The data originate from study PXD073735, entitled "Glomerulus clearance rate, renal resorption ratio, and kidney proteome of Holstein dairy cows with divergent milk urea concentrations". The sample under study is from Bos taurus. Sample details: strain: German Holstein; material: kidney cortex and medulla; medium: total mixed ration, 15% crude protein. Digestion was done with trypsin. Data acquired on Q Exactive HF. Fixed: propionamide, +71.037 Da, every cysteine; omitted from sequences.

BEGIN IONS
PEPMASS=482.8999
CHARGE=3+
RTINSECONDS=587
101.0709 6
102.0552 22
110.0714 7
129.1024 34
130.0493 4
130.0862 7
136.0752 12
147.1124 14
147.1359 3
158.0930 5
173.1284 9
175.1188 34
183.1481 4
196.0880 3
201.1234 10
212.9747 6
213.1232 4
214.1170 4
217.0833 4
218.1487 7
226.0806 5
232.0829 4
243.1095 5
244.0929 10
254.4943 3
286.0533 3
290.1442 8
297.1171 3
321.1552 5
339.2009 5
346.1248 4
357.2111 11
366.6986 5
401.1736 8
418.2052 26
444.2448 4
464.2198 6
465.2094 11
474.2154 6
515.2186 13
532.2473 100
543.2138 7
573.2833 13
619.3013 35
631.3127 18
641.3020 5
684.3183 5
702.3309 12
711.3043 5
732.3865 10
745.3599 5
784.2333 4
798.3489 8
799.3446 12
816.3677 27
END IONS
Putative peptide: KVESEENVNQDR (99%)
Molecular formula: C57H95N19O25
Theoretical neutral mass: 1445.6746 Da
Protein: Golgi phosphoprotein 3-like (GOLPH3L, A6H7F6)
Position in protein: 20-31
Order taken from the database: K1-E3
Annotated peaks: 101.0709 is imm(Q) | 102.0552 is imm(E) | 158.0930 is y1-NH3 | 175.1188 is y1 | 214.1170 is b4-NH3++ | 217.0833 is int(ES) | 226.0806 is int(EN-H2O) | 243.1095 is int(NQ) | 244.0929 is int(EN) | 290.1442 is y2 | 339.2009 is b3-H2O | 346.1248 is int(ESE) | 357.2111 is b3 | 401.1736 is y3-NH3 | 418.2052 is y3 | 444.2448 is b4 | 515.2186 is y4-NH3 | 532.2473 is y4 | 573.2833 is b5 | 631.3127 is y5 | 684.3183 is b6-H2O | 702.3309 is b6 | 745.3599 is y6 | 798.3489 is b7-H2O | 799.3446 is b7-NH3 | 816.3677 is b7